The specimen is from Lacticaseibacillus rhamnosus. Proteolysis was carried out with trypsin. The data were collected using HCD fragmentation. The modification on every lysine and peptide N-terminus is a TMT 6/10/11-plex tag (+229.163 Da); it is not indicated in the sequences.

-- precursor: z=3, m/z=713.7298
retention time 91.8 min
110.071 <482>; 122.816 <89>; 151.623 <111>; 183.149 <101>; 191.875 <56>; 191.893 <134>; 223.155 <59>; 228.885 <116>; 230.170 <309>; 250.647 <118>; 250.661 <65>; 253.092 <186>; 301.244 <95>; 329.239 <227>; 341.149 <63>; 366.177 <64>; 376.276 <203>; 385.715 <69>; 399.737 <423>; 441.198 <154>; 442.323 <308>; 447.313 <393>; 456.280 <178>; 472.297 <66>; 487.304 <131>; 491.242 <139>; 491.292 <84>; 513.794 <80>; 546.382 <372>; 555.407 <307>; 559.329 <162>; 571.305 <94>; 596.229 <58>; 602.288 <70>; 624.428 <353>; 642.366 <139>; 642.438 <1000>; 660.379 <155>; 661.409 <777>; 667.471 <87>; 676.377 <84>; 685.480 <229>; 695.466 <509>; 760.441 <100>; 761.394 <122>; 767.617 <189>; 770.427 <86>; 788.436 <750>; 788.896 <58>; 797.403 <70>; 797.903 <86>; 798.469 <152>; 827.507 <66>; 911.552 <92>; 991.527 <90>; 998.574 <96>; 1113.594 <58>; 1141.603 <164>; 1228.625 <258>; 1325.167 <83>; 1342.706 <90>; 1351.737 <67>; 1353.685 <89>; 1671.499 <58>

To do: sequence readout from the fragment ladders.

The uncharged mass of the precursor at m/z 713.7298 (3+) is 2138.168 Da.

Stepping through the y ions from the C-terminus, beginning from water plus a proton (19.018):
y1 376.276: +357.258 = K(+229.16)
y2 447.313: +71.037 = A
y3 546.382: +99.069 = V
y4 661.409: +115.027 = D
y5 798.469: +137.060 = H
y6 911.552: +113.083 = L/I
y8 1141.603: +230.051 = perhaps D + D
y10 1351.737: +210.134 = a gap that fits L/I + P (order open)
Final y -> MH+: 787.44 = unidentified residues

Stepping through the b ions from the N-terminus, beginning from a proton (1.007):
b2 472.297: +471.290 = a gap that fits E + L/I, after taking off the terminal +229.16 (order open)
b3 559.329: +87.032 = S
b4 660.379: +101.050 = T
b5 788.436: +128.057 = Q
b7 998.574: +210.138 = a gap that fits L/I + P (order open)
b8 1113.594: +115.020 = D
b9 1228.625: +115.031 = D

Together the steps give [gap 471.290]STQ[gap 210.138]DDLHDVAK, with each open stretch written as its mass. L stands for leucine or isoleucine, which have the same mass.

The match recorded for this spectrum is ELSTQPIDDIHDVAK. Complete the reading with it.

[TMT6plex]-EL weighs 471.290, for the gap of 471.290.
PI weighs 210.137, for the gap of 210.138.
Peptide mass: 2138.162 Da (calculated).

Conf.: high
Explained peaks:
110.071,Imm-H
230.170,cleaved tag
253.092,internal HD
366.177,internal DIH
376.276,y1+
399.737,y5++
441.198,internal PIDD
447.313,y2+
456.280,y6++
472.297,b2+
513.794,y7++
546.382,y3+
559.329,b3+
571.305,y8++
642.366,b4-H2O+
660.379,b4+
661.409,y4+
676.377,y10++
760.441,a5+
770.427,b5-H2O+
788.436,b5+
788.896,b12-NH3++
797.403,b12++
797.903,b12++ iso1
798.469,y5+
911.552,y6+
998.574,b7+
1113.594,b8+
1141.603,y8+
1228.625,b9+
1351.737,y10+